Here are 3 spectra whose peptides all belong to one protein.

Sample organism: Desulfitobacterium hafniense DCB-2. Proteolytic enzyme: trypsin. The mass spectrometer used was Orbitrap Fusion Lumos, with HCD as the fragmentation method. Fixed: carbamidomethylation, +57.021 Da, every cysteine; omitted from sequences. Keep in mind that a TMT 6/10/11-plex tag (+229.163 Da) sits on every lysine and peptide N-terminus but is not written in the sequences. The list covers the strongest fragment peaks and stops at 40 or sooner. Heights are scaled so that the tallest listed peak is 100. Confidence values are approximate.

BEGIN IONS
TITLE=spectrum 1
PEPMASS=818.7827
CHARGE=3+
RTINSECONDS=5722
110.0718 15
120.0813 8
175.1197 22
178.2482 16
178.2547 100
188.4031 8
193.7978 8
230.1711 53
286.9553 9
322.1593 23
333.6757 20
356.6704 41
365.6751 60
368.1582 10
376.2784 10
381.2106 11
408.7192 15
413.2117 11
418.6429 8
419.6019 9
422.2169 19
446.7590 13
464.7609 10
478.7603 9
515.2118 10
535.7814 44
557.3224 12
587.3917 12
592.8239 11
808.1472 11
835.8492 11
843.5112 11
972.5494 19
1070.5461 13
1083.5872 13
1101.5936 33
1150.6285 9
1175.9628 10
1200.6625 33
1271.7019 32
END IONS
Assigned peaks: {"y1": 175.12, "y5": 587.39, "y7": 843.51, "y8": 972.55, "y9": 1101.59, "y10": 1200.66, "y11": 1271.70, "b3^2": 322.16, "b4^2": 365.68, "b5^2": 422.22, "b6^2": 478.76, "b7": 1070.55, "b7^2": 535.78, "y9-H2O": 1083.59, "b4-H2O^2": 356.67, "b5-H2O^2": 413.21, "internal EEQQ": 515.21, "imm(H)": 110.07, "intact tag": 230.17}
Best match: EM(ox)HSLINIAVEEQQIVVTR (0.90) / EMH(ox)SLINIAVEEQQIVVTR (0.05)
The site of the modification is ambiguous.

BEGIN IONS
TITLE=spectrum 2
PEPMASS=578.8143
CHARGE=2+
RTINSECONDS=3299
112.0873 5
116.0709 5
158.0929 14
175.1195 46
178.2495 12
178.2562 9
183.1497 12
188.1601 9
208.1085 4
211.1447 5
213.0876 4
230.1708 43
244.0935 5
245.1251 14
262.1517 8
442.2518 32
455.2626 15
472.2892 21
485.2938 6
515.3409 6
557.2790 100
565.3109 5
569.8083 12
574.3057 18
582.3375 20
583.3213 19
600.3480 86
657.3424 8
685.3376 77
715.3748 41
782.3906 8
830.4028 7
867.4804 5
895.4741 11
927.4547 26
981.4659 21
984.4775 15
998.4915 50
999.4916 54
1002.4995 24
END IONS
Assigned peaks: {"y1": 175.12, "y2": 262.15, "y4": 472.29, "y5": 600.35, "y6": 715.37, "y7": 830.40, "b2": 442.25, "b3": 557.28, "b4": 685.34, "b5": 782.39, "b6": 895.47, "y1-NH3": 158.09, "y2-NH3": 245.13, "y4-NH3": 455.26, "y5-H2O": 582.34, "y5-NH3": 583.32, "a4": 657.34, "a6": 867.48, "precursor-H2O^2": 569.81, "internal PL-CO": 183.15, "internal PL": 211.14, "internal DQ": 244.09, "imm(R-NH3)": 112.09, "intact tag": 230.17}
Best match: PDDQPLSR (0.99)

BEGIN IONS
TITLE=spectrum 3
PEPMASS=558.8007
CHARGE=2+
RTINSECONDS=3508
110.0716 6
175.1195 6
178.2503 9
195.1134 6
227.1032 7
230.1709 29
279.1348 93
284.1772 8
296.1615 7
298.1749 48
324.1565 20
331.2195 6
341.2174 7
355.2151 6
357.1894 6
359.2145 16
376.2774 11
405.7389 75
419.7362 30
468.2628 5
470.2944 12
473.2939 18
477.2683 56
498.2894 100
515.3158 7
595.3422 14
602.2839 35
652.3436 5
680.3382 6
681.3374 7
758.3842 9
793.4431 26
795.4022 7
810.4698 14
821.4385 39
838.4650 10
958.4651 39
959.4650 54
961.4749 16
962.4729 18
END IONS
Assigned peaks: {"y2": 279.13, "y5": 602.28, "y6": 758.38, "b1": 359.21, "b2": 515.32, "b4^2": 355.22, "b5": 838.47, "b5^2": 419.74, "b6^2": 468.26, "b2-NH3": 498.29, "b3-NH3": 595.34, "b5-NH3": 821.44, "a1": 331.22, "a5": 810.47, "internal PP": 195.11, "internal PE": 227.10, "internal PPE": 324.16, "intact tag": 230.17}
Best match: ERPPEPY (0.95)

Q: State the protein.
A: Large ribosomal subunit protein uL6 (rplF, B8G1Y1).

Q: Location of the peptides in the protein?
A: EMHSLINIAVEEQQIVVTR (36-54), PDDQPLSR (55-62), ERPPEPY (151-157).

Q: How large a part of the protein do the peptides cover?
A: The sequence coverage is 34 of 184 residues, equal to 18%.